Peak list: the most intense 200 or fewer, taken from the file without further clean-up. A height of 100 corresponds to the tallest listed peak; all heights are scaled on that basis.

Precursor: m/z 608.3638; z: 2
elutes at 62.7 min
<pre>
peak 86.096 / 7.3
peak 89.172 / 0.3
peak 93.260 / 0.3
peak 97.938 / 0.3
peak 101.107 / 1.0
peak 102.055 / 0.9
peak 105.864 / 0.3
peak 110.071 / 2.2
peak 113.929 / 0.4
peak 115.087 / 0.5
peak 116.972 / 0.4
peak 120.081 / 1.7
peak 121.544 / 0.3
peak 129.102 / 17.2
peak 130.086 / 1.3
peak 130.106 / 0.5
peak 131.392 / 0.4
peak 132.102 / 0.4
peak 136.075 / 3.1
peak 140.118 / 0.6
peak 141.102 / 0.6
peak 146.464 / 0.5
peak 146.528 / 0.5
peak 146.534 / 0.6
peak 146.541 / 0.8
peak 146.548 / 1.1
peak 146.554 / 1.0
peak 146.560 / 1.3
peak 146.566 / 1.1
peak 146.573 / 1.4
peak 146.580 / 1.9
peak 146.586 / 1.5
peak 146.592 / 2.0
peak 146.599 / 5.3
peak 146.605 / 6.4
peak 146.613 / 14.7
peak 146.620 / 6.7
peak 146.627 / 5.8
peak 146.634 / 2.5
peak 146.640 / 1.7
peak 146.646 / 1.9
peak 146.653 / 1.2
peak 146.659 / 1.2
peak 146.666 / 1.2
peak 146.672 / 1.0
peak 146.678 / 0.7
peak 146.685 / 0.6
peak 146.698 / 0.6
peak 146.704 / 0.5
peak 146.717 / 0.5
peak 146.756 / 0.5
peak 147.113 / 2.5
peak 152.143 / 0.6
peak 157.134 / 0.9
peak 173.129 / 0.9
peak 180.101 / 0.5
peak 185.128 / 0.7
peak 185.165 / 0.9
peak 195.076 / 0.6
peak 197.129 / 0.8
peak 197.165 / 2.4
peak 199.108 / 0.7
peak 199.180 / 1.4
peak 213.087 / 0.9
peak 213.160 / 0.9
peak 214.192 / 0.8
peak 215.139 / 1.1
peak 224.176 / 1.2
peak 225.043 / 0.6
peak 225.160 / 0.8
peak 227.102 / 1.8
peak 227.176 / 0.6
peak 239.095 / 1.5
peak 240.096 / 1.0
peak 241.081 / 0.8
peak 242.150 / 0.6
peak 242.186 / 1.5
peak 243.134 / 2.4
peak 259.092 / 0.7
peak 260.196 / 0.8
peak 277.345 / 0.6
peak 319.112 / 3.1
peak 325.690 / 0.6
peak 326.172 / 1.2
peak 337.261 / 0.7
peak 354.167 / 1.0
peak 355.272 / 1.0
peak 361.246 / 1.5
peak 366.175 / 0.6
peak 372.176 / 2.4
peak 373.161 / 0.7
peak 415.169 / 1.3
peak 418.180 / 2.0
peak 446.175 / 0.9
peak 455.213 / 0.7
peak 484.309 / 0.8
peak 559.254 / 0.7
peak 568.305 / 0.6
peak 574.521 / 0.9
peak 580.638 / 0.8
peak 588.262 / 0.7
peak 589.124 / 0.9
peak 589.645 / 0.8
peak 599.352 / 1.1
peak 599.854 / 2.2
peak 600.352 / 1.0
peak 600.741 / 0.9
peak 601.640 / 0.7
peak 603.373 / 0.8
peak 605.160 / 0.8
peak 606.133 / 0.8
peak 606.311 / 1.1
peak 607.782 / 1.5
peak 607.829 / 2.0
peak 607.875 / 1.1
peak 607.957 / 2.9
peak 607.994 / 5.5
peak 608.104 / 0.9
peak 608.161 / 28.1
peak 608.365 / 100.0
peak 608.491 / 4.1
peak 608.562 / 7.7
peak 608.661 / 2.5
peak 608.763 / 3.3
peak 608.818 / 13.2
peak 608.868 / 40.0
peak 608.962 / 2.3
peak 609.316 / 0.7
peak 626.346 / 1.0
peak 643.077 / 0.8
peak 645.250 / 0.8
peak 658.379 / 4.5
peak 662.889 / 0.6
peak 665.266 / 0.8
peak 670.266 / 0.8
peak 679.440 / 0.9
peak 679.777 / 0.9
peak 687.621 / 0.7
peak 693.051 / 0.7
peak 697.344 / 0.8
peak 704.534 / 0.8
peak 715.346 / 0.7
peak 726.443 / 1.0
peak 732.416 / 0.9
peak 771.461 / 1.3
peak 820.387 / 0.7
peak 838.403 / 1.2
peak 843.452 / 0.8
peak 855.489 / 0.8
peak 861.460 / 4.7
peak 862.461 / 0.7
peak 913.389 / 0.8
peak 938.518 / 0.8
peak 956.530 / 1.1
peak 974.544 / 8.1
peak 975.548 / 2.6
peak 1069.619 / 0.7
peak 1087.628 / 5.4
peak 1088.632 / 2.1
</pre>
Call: KLIEELETLK
Estimated confidence: 99%
Modifications: none | Formula: C55H98N12O18 | Calculated monoisotopic mass: 1214.7122 Da | Precursor error: +0.7 ppm | Backbone bonds with an ion: 9 of 9 | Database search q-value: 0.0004 | Measured neutral mass: 1214.713 Da | Residues whose order the peaks leave open: none
Matched peaks: 608.365 [parent++]; 129.102 [y1-H2O+]; 974.544 [y8+]; 86.096 [imm L/I]; 1087.628 [y9+]; 861.460 [y7+]; 975.548 [y8+ 13C]; 147.113 [y1+]; 372.176 [IEE internal]; 599.854 [parent-NH3++]; 1088.632 [y9+ 13C]; 242.186 [b2+]; 361.246 [y3+]; 130.086 [y1-NH3+]; 224.176 [b2-H2O+]; 956.530 [b8+]; 599.352 [parent-H2O++]; 600.352 [parent-NH3++ 13C]; 354.167 [IEE-H2O internal]; 726.443 [b6+]; 355.272 [b3+]; 101.107 [a1+]; 102.055 [imm E]; 732.416 [y6+]; 260.196 [y2+]; 214.192 [a2+]; 855.489 [b7+]; 938.518 [b8-H2O+]; 484.309 [b4+]; 843.452 [y7-H2O+]; 225.160 [b2-NH3+]; 603.373 [y5+]; 862.461 [y7+ 13C]; 337.261 [b3-H2O+]; 1069.619 [b9+]; 130.106 [y1-H2O+ 13C]

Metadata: The sample derives from Homo sapiens. The sample: run type: fraction series; strain: SK-N-MC expressing HLA-A*02:01; material: cells; health: Ewing sarcoma; treatment: interferon gamma; dose: 100 IU/mL; time: 24 h; extract: HLA class I peptides (bb7.2 immunoprecipitation); fraction: 3. Data were acquired on peptides that had not been treated with a protease. Which instrument and fragmentation? Orbitrap Fusion and HCD.